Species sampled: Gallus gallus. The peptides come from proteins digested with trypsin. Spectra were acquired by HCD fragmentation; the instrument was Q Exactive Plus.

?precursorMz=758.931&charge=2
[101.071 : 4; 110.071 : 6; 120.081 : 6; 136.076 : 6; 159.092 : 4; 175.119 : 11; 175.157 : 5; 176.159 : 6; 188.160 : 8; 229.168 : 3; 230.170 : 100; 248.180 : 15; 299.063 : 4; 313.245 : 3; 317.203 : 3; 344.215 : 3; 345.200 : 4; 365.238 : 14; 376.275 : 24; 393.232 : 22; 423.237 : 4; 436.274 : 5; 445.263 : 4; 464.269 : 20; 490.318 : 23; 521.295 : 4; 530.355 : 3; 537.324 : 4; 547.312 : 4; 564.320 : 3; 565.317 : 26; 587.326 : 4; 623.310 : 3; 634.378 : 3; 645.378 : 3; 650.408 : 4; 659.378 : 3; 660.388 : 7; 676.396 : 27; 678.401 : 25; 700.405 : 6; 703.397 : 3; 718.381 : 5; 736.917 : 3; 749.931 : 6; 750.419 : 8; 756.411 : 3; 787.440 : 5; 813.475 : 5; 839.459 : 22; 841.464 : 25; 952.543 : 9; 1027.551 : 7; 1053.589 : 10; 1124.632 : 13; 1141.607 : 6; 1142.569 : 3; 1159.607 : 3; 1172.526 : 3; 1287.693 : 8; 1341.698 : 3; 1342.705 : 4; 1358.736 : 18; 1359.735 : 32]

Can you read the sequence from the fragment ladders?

Charge 2+ and m/z 758.931 put the neutral mass of the precursor at 1515.847 Da.

y series, read from the C-terminus, starting from water plus a proton (19.018):
y1 376.275: +357.257 = K(+229.16)
y2 490.318: +114.043 = N
y3 676.396: +186.078 = W
y4 839.459: +163.063 = Y
y5 952.543: +113.084 = L/I
y6 1053.589: +101.046 = T
y7 1124.632: +71.043 = A
From the final y ion to the whole peptide (MH+): 392.22 = Y with the terminal +229.16

b-ion series, N-terminus onward, starting at 1.007 (a proton):
b1 393.232: +392.225 = Y with the terminal +229.16
b2 464.269: +71.037 = A
b3 565.317: +101.048 = T
b4 678.401: +113.084 = L/I
b5 841.464: +163.063 = Y
b6 1027.551: +186.087 = W
Last b ion to MH+ minus water: 471.29 = a mass that would fit K(+229.16) + N

The peptide assignment is (+229.16)-YATLYWNK(+229.16), for which the calculated mass is 1515.849 Da. The steps do not tell L from I, so the letters chosen there are not shown by the ladders.

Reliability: 99%
Assignments:
230.170: cleaved tag
676.396: y3
565.317: b3
841.464: b5
678.401: b4
376.275: y1
490.318: y2
393.232: b1
839.459: y4
464.269: b2
365.238: a1
1124.632: y7
1053.589: y6
952.543: y5
750.419: p-NH3++
1027.551: b6
660.388: b4-H2O
749.931: p-H2O++
136.076: immonium Y
436.274: a2
650.408: a4
159.092: immonium W
547.312: b3-H2O
537.324: a3